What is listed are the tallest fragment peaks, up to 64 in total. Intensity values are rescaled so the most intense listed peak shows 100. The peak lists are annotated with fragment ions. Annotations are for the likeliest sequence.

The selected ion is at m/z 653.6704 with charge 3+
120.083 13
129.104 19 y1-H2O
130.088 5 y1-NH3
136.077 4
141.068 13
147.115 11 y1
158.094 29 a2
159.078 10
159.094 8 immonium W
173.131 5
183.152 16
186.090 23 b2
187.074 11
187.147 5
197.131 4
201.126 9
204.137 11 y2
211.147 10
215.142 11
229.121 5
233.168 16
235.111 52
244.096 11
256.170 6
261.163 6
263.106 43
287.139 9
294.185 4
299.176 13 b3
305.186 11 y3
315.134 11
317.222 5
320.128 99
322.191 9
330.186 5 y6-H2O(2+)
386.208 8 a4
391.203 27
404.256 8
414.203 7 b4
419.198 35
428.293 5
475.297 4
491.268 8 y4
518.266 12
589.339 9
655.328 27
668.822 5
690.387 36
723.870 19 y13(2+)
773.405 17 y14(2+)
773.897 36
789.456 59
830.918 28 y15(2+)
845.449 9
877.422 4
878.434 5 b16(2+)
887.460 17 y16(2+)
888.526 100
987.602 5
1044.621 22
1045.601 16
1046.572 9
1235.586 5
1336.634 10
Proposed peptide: NALDVGSRPWGESVWTGK
Confidence in the match: strong
Mods: none
Chemical formula: C87H131N25O27
Theoretical neutral mass: 1957.9646 Da
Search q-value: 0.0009
Neutral mass: 1957.989 Da
Order taken from the database: N1-A2, G6-V14

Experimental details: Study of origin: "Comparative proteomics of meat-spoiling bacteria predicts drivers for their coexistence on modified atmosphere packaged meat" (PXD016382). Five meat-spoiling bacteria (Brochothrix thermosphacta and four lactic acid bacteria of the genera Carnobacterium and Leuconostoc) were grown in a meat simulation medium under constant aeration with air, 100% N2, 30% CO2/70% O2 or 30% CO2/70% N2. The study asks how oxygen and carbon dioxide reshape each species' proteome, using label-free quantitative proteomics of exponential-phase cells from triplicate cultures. Experimental condition: material: bacterial cells; medium: meat simulation medium; time: exponential growth phase. Peptides were generated by digestion with trypsin. These are HCD spectra acquired on Q Exactive HF-X.